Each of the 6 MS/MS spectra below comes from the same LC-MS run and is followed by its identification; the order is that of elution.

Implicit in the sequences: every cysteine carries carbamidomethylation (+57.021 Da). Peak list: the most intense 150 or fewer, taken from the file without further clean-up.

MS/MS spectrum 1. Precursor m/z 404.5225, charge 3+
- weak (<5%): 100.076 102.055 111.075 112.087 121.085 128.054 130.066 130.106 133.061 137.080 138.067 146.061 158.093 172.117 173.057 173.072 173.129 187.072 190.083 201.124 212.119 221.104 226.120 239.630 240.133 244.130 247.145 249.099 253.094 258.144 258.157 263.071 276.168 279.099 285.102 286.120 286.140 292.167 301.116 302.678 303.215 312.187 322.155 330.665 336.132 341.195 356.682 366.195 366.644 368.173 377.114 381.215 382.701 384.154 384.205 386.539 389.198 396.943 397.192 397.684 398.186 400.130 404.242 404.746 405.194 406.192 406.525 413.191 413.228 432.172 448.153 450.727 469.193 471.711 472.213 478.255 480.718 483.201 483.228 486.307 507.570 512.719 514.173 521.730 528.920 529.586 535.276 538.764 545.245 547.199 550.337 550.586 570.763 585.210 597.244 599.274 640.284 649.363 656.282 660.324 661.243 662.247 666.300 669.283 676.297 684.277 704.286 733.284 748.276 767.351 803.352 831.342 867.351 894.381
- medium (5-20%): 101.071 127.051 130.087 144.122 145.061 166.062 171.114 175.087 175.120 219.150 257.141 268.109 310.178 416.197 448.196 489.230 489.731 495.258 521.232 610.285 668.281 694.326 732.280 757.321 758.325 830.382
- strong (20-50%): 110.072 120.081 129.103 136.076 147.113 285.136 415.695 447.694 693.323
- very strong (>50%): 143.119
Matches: {"AVFHM[Oxidation]DNAYK": 0.99}
Mods: oxidation on M5
Annotation:
  147.113 y(1)
  310.178 y(2)
  381.215 y(3)
  495.258 y(4)
  610.285 y(5)
  757.321 y(6)
  894.381 y(7)
  447.694 y(7)(2+)
  521.232 y(8)(2+)
  570.763 y(9)(2+)
  171.114 b(2)
  831.342 b(7)
  129.103 y(1)-18
  130.087 y(1)-17
  292.167 y(2)-18
  693.323 y(6)-64
  830.382 y(7)-64
  415.695 y(7)-64(2+)
  489.230 y(8)-64(2+)
  512.719 y(8)-17(2+)
  538.764 y(9)-64(2+)
  767.351 b(7)-64
  143.119 a(2)
  803.352 a(7)
  219.150 internal-VF-28
  247.145 internal-VF
  257.141 internal-FH-28
  263.071 internal-M[Oxidation]D
  285.102 internal-HM[Oxidation]
  285.136 internal-FH
  301.116 internal-DNA
  377.114 internal-M[Oxidation]DN
  384.205 internal-VFH
  400.130 internal-HM[Oxidation]D
  432.172 internal-FHM[Oxidation]
  448.153 internal-M[Oxidation]DNA
  514.173 internal-HM[Oxidation]DN
  547.199 internal-FHM[Oxidation]D
  110.072 imm. H
  120.081 imm. F
  136.076 imm. Y
  111.075 imm. H M+1
  121.085 imm. F M+1
  130.106 y(1)-18 M+1
  137.080 imm. Y M+1
  144.122 a(2) M+1
  172.117 b(2) M+1
  258.144 internal-FH-28 M+1
  286.140 internal-FH M+1
  416.197 y(7)-64(2+) M+1
  448.196 y(7)(2+) M+1
  489.731 y(8)-64(2+) M+1
  521.730 y(8)(2+) M+1
  694.326 y(6)-64 M+1
  758.325 y(6) M+1

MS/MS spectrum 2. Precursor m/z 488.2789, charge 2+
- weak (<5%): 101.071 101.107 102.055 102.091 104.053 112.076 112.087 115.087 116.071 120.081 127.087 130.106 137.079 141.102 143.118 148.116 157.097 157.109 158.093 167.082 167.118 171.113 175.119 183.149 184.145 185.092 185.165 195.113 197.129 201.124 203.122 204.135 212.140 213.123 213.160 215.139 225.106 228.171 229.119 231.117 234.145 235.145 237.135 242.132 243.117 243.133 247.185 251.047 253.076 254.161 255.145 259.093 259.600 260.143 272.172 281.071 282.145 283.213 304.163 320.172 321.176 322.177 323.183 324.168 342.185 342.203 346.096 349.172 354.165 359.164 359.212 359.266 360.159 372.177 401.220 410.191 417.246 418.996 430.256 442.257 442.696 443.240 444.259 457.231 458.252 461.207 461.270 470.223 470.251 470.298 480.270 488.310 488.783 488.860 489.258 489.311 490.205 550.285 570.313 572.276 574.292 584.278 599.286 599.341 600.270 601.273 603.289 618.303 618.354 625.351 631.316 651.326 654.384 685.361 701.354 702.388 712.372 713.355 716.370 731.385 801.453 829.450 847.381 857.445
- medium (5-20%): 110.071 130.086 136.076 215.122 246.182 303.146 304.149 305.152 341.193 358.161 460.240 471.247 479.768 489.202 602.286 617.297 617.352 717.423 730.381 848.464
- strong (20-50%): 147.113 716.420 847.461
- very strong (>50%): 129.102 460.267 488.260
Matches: {"KMVEEIVK": 0.99}
Mods: none
Annotation:
  147.113 y(1)
  246.182 y(2)
  359.266 y(3)
  617.352 y(5)
  716.420 y(6)
  847.461 y(7)
  260.143 b(2)
  359.212 b(3)
  617.297 b(5)
  730.381 b(6)
  829.450 b(7)
  129.102 y(1)-18
  130.086 y(1)-17
  228.171 y(2)-18
  470.298 y(4)-18
  599.341 y(5)-18
  242.132 b(2)-18
  243.117 b(2)-17
  342.185 b(3)-17
  599.286 b(5)-18
  600.270 b(5)-17
  712.372 b(6)-18
  713.355 b(6)-17
  101.107 a(1)
  702.388 a(6)
  801.453 a(7)
  479.768 prec-17(2+)
  342.203 internal-EIV
  354.165 internal-EEI-18
  358.161 internal-VEE
  360.159 internal-MVE
  372.177 internal-EEI
  471.247 internal-VEEI
  489.202 internal-MVEE
  102.055 imm. E
  104.053 imm. M
  130.106 y(1)-18 M+1
  148.116 y(1) M+1
  247.185 y(2) M+1
  359.164 internal-VEE M+1
  480.270 prec-17(2+) M+1
  490.205 internal-MVEE M+1
  601.273 b(5)-17 M+1
  618.303 b(5) M+1
  618.354 y(5) M+1
  717.423 y(6) M+1
  731.385 b(6) M+1
  848.464 y(7) M+1

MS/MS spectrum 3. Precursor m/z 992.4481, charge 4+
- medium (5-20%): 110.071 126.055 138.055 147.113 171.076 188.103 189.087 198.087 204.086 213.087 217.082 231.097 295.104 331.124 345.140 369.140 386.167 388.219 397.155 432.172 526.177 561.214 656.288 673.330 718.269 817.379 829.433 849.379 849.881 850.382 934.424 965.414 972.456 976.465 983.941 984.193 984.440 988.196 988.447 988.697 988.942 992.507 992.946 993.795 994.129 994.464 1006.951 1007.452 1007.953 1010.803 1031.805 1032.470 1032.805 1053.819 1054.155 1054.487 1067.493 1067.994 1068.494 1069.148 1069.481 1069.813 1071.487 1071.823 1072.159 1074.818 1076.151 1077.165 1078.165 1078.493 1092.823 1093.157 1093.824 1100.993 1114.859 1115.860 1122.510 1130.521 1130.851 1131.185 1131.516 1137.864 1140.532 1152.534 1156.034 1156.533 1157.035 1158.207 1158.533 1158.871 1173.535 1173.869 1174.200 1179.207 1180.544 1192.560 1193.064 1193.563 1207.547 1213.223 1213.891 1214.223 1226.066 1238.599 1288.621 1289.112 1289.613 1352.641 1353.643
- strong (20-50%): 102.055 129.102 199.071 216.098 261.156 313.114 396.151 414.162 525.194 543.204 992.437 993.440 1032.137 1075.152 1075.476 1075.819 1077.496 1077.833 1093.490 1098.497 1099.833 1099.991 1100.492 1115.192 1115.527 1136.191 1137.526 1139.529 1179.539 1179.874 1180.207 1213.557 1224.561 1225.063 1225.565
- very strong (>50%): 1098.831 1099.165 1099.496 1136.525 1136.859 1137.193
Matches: {"ESNTELAEDCEIKHLGQSLDCNANVYM[Oxidation]RPWENK": 0.99}
Mods: oxidation on M27
Annotation:
  147.113 y(1)
  261.156 y(2)
  673.330 y(5)
  829.433 y(6)
  976.465 y(7)
  1139.529 y(8)
  1238.599 y(9)
  1352.641 y(10)
  849.379 y(13)(2+)
  1006.951 y(16)(2+)
  1156.034 y(19)(2+)
  1224.561 y(20)(2+)
  1288.621 y(21)(2+)
  1031.805 y(25)(3+)
  1074.818 y(26)(3+)
  1098.497 y(27)(3+)
  1136.191 y(28)(3+)
  1179.207 y(29)(3+)
  217.082 b(2)
  331.124 b(3)
  432.172 b(4)
  561.214 b(5)
  129.102 y(1)-18
  1122.510 y(8)-17
  817.379 y(13)-64(2+)
  1192.560 y(20)-64(2+)
  199.071 b(2)-18
  313.114 b(3)-18
  414.162 b(4)-18
  543.204 b(5)-18
  656.288 b(6)-18
  102.055 a(1)
  189.087 a(2)
  988.196 prec-17(4+)
  188.103 internal-NT-28
  198.087 internal-NT-18
  213.087 internal-TE-18
  216.098 internal-NT
  231.097 internal-TE
  345.140 internal-NTE
  110.071 imm. H
  849.881 y(13)(2+) M+1
  850.382 y(13)(2+) M+2
  988.447 prec-17(4+) M+1
  988.697 prec-17(4+) M+2
  988.942 prec-17(4+) M+3
  1007.452 y(16)(2+) M+1
  1007.953 y(16)(2+) M+2
  1032.137 y(25)(3+) M+1
  1032.470 y(25)(3+) M+2
  1032.805 y(25)(3+) M+3
  1075.152 y(26)(3+) M+1
  1098.831 y(27)(3+) M+1
  1099.165 y(27)(3+) M+2
  1099.496 y(27)(3+) M+3
  1136.525 y(28)(3+) M+1
  1136.859 y(28)(3+) M+2
  1137.193 y(28)(3+) M+3
  1140.532 y(8) M+1
  1156.533 y(19)(2+) M+1
  1157.035 y(19)(2+) M+2
  1179.539 y(29)(3+) M+1
  1179.874 y(29)(3+) M+2
  1180.207 y(29)(3+) M+3
  1193.064 y(20)-64(2+) M+1
  1193.563 y(20)-64(2+) M+2
  1225.063 y(20)(2+) M+1
  1225.565 y(20)(2+) M+2
  1226.066 y(20)(2+) M+3
  1289.112 y(21)(2+) M+1
  1289.613 y(21)(2+) M+2
  1353.643 y(10) M+1

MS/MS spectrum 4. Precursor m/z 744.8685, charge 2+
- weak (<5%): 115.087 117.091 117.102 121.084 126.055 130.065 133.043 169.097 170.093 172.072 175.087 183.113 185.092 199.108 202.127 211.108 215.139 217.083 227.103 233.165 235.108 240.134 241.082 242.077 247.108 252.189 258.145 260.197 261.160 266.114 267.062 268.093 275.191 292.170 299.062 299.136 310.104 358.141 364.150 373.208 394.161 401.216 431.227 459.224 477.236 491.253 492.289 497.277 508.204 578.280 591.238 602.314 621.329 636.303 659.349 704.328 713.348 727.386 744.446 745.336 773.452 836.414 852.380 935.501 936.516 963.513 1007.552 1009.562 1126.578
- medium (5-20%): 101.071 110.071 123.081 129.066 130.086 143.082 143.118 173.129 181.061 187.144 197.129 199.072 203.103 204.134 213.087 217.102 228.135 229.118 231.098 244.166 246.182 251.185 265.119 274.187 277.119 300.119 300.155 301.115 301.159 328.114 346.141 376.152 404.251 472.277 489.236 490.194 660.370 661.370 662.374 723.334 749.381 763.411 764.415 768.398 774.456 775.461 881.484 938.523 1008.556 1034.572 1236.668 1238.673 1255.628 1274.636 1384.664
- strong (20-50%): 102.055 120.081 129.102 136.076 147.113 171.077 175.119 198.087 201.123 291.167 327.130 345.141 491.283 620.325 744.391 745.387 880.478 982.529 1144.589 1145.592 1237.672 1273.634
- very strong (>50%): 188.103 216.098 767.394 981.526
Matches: {"NTEYTLFESISGK": 0.90}
Mods: none
Annotation:
  147.113 y(1)
  204.134 y(2)
  291.167 y(3)
  404.251 y(4)
  491.283 y(5)
  620.325 y(6)
  767.394 y(7)
  880.478 y(8)
  981.526 y(9)
  1144.589 y(10)
  1273.634 y(11)
  216.098 b(2)
  345.141 b(3)
  508.204 b(4)
  129.102 y(1)-18
  130.086 y(1)-17
  602.314 y(6)-18
  749.381 y(7)-18
  963.513 y(9)-18
  1126.578 y(10)-18
  1255.628 y(11)-18
  198.087 b(2)-18
  199.072 b(2)-17
  327.130 b(3)-18
  328.114 b(3)-17
  490.194 b(4)-18
  591.238 b(5)-18
  704.328 b(6)-18
  852.380 b(7)-17
  188.103 a(2)
  173.129 internal-SI-28
  183.113 internal-SI-18
  187.144 internal-TL-28
  197.129 internal-TL-18
  201.123 internal-SI
  203.103 internal-TE-28
  213.087 internal-TE-18
  215.139 internal-TL
  217.083 internal-ES
  231.098 internal-TE
  233.165 internal-LF-28
  240.134 internal-ISG-18
  247.108 internal-YT-18
  258.145 internal-ISG
  261.160 internal-LF
  265.119 internal-YT
  277.119 internal-FE
  346.141 internal-FES-18
  364.150 internal-FES
  376.152 internal-TEY-18
  394.161 internal-TEY
  477.236 internal-LFES
  491.253 internal-TLFE
  102.055 imm. E
  120.081 imm. F
  136.076 imm. Y
  121.084 imm. F M+1
  202.127 internal-SI M+1
  217.102 b(2) M+1
  292.170 y(3) M+1
  492.289 y(5) M+1
  621.329 y(6) M+1
  768.398 y(7) M+1
  881.484 y(8) M+1
  982.529 y(9) M+1
  1145.592 y(10) M+1
  1274.636 y(11) M+1

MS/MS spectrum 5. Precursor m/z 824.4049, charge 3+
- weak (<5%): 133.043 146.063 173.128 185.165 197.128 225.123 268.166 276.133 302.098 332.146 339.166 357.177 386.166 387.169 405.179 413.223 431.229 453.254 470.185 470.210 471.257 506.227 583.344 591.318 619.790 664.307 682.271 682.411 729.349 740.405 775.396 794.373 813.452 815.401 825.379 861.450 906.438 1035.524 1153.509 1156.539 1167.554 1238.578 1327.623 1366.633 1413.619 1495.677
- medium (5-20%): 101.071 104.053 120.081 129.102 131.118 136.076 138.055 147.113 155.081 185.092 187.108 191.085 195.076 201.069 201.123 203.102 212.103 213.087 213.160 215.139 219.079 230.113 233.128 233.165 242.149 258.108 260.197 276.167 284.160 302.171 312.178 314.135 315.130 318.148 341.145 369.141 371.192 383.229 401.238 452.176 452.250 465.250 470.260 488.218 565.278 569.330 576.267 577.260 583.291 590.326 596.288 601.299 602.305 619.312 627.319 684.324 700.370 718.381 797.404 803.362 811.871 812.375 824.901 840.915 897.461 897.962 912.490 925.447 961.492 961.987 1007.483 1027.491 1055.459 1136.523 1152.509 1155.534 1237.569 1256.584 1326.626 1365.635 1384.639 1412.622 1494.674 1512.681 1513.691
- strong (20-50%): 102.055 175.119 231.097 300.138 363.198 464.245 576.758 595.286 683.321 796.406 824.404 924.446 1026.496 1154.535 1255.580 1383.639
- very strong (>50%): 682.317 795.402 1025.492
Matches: {"MSVSTLVLQEGATETEISMTSTR": 0.99}
Mods: none
Annotation:
  175.119 y(1)
  276.167 y(2)
  363.198 y(3)
  464.245 y(4)
  595.286 y(5)
  682.317 y(6)
  795.402 y(7)
  924.446 y(8)
  1025.492 y(9)
  1154.535 y(10)
  1255.580 y(11)
  1326.626 y(12)
  1383.639 y(13)
  1512.681 y(14)
  219.079 b(2)
  318.148 b(3)
  405.179 b(4)
  506.227 b(5)
  619.312 b(6)
  718.381 b(7)
  664.307 y(6)-18
  906.438 y(8)-18
  1007.483 y(9)-18
  1136.523 y(10)-18
  1237.569 y(11)-18
  1365.635 y(13)-18
  1494.674 y(14)-18
  811.871 y(15)-18(2+)
  201.069 b(2)-18
  300.138 b(3)-18
  488.218 b(5)-18
  601.299 b(6)-18
  700.370 b(7)-18
  813.452 b(8)-18
  191.085 a(2)
  591.318 a(6)
  824.404 prec(3+)
  173.128 internal-IS-28
  185.165 internal-LV-28
  187.108 internal-SV
  197.128 internal-TL-18
  201.123 internal-IS
  203.102 internal-TE-28
  212.103 internal-GAT-18
  213.087 internal-TE-18
  213.160 internal-LV
  215.139 internal-TL
  230.113 internal-GAT
  231.097 internal-TE
  242.149 internal-LQ
  258.108 internal-QE
  284.160 internal-STL-18
  302.171 internal-STL
  314.135 internal-TET-18
  315.130 internal-QEG
  332.146 internal-TET
  371.192 internal-LQE
  386.166 internal-QEGA
  401.238 internal-VSTL
  470.260 internal-VLQE
  101.071 imm. Q
  102.055 imm. E
  104.053 imm. M
  465.250 y(4) M+1
  596.288 y(5) M+1
  602.305 b(6)-18 M+1
  683.321 y(6) M+1
  684.324 y(6) M+2
  796.406 y(7) M+1
  797.404 y(7) M+2
  812.375 y(15)-18(2+) M+1
  925.447 y(8) M+1
  1026.496 y(9) M+1
  1027.491 y(9) M+2
  1155.534 y(10) M+1
  1156.539 y(10) M+2
  1238.578 y(11)-18 M+1
  1256.584 y(11) M+1
  1327.623 y(12) M+1
  1366.633 y(13)-18 M+1
  1384.639 y(13) M+1
  1495.677 y(14)-18 M+1
  1513.691 y(14) M+1

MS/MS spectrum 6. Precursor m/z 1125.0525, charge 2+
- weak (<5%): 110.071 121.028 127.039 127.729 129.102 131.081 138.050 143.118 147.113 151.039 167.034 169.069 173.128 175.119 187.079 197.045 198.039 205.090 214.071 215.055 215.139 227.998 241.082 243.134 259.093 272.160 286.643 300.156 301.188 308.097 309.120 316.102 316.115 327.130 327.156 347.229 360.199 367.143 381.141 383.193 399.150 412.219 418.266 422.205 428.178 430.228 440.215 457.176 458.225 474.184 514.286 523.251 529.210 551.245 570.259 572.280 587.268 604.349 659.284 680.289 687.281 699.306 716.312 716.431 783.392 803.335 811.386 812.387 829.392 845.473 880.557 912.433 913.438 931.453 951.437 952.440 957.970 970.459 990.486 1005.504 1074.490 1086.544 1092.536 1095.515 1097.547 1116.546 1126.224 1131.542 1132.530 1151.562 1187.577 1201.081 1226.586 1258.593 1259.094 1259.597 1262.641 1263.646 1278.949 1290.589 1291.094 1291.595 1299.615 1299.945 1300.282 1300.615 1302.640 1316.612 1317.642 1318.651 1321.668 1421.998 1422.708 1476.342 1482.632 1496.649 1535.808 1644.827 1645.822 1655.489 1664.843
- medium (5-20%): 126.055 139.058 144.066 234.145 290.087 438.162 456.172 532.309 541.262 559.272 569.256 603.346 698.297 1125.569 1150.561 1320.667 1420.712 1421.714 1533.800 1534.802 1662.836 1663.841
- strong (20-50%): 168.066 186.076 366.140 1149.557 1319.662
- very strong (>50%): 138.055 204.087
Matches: {"EEGTGIELTGIGSCEIANALSK": 0.99}
Mods: only the fixed ones
Annotation:
  147.113 y(1)
  234.145 y(2)
  347.229 y(3)
  418.266 y(4)
  532.309 y(5)
  603.346 y(6)
  716.431 y(7)
  845.473 y(8)
  1005.504 y(9)
  1092.536 y(10)
  1149.557 y(11)
  1262.641 y(12)
  1319.662 y(13)
  1420.712 y(14)
  1533.800 y(15)
  1662.836 y(16)
  259.093 b(2)
  316.115 b(3)
  474.184 b(5)
  587.268 b(6)
  716.312 b(7)
  829.392 b(8)
  129.102 y(1)-18
  1131.542 y(11)-18
  1132.530 y(11)-17
  1302.640 y(13)-17
  1644.827 y(16)-18
  241.082 b(2)-18
  399.150 b(4)-18
  456.172 b(5)-18
  569.256 b(6)-18
  698.297 b(7)-18
  811.386 b(8)-18
  912.433 b(9)-18
  1226.586 b(13)-18
  559.272 a(6)
  1116.546 prec-17(2+)
  272.160 internal-TGI
  300.156 internal-GIE
  457.176 b(5)-18 M+1
  570.259 b(6)-18 M+1
  604.349 y(6) M+1
  699.306 b(7)-18 M+1
  812.387 b(8)-18 M+1
  913.438 b(9)-18 M+1
  1150.561 y(11) M+1
  1151.562 y(11) M+2
  1263.646 y(12) M+1
  1320.667 y(13) M+1
  1321.668 y(13) M+2
  1421.714 y(14) M+1
  1422.708 y(14) M+2
  1534.802 y(15) M+1
  1535.808 y(15) M+2
  1645.822 y(16)-18 M+1
  1663.841 y(16) M+1
  1664.843 y(16) M+2

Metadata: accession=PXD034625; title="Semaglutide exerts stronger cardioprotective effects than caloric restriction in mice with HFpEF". This sample is of Mus musculus origin. Recorded for this sample: material: blood plasma. The proteins had been digested by trypsin. Fragmentation = HCD.